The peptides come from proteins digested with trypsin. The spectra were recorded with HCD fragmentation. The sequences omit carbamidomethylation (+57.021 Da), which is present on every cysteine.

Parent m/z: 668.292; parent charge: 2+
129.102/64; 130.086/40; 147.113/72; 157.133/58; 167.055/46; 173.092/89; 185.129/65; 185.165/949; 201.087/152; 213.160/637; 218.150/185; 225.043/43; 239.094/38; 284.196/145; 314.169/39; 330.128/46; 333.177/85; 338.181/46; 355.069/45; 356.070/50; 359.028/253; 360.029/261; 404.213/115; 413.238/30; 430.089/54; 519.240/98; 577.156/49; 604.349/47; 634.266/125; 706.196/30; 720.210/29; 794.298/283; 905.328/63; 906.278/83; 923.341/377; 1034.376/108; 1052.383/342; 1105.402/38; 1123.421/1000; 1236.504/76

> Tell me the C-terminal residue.
K = lysine.

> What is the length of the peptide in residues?
Length: 12 residues.

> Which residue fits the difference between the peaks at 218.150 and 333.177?
The distance between the peaks is 115.027, which fits the residue mass of aspartate (D), 115.027.

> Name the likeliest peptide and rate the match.
VLAEECDDADAK (prob. 99%)

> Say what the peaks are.
1123.421 -> y10 | 185.165 -> a2 | 213.160 -> b2 | 923.341 -> y8 | 1052.383 -> y9 | 794.298 -> y7 | 218.150 -> y2 | 201.087 -> AE internal | 284.196 -> b3 | 634.266 -> y6 | 404.213 -> y4 | 1034.376 -> y9-H2O | 519.240 -> y5 | 173.092 -> AE-CO internal | 333.177 -> y3 | 1236.504 -> y11 | 147.113 -> y1 | 185.129 -> LA internal | 129.102 -> y1-H2O | 905.328 -> y8-H2O | 157.133 -> LA-CO internal | 330.128 -> AEE internal | 130.086 -> y1-NH3 | 314.169 -> LAE internal | 1105.402 -> y10-H2O | 413.238 -> b4

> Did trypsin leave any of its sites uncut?
Zero.

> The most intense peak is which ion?
m/z 1123.421 is identified as y10, representing the last 10 residues (AEECDDADAK), charge 1+.

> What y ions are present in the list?
y1, y2, y3, y4, y5, y6, y7, y8, y9, y10 and y11.

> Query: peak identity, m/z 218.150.
m/z 218.150, ion y2, the last 2 residues (AK), charge 1+.